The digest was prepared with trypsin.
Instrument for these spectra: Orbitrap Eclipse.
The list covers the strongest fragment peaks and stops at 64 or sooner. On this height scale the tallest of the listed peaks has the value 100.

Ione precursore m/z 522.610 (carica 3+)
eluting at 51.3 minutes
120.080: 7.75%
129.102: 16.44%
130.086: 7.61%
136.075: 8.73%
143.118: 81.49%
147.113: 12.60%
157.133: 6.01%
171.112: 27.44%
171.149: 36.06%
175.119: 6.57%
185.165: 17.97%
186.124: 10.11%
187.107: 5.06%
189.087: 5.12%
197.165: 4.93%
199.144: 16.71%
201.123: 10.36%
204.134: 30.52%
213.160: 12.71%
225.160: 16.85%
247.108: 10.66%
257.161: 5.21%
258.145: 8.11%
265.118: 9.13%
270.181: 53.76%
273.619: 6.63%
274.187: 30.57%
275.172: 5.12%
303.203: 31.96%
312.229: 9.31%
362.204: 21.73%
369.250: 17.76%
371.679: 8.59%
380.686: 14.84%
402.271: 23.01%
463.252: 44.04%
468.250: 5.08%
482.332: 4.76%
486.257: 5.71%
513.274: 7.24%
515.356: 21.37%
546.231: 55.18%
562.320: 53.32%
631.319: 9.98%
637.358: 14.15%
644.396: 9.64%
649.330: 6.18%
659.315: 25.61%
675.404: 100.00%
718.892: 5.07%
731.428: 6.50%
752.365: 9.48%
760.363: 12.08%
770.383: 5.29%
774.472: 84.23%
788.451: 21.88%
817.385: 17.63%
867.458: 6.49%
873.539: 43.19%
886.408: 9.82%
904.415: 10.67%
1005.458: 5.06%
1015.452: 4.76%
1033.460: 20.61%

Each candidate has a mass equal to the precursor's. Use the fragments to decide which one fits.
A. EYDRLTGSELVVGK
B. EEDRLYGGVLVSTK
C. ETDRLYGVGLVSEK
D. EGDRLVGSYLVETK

Choose A, EYDRLTGSELVVGK. Per candidate, the matched b and y ions number 10 for A, 2 for B, 4 for C and 2 for D.

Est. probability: 0.99
Peak labels: 129.10 -> y1-H2O, 130.09 -> y1-NH3, 136.08 -> immonium Y, 147.11 -> y1, 186.12 -> y2-H2O, 187.11 -> y2-NH3, 204.13 -> y2, 265.12 -> a2, 273.62 -> b4-H2O++, 303.20 -> y3, 312.23 -> int(LVV), 380.69 -> b6-H2O++, 402.27 -> y4, 515.36 -> y5, 546.23 -> b4-H2O, 637.36 -> y12++, 644.40 -> y6, 659.32 -> b5-H2O, 718.89 -> y13++, 731.43 -> y7, 760.36 -> b6-H2O, 788.45 -> y8, 817.39 -> b7-H2O, 904.42 -> b8-H2O, 1033.46 -> b9-H2O
Likely interfering peptide: GIVVLVTSQK, charge 2, m/z 522.33; its peaks: 171.11 -> b2, 270.18 -> b3, 275.17 -> y2, 362.20 -> y3, 369.25 -> b4, 463.25 -> y4, 482.33 -> b5, 562.32 -> y5, 675.40 -> y6, 774.47 -> y7, 873.54 -> y8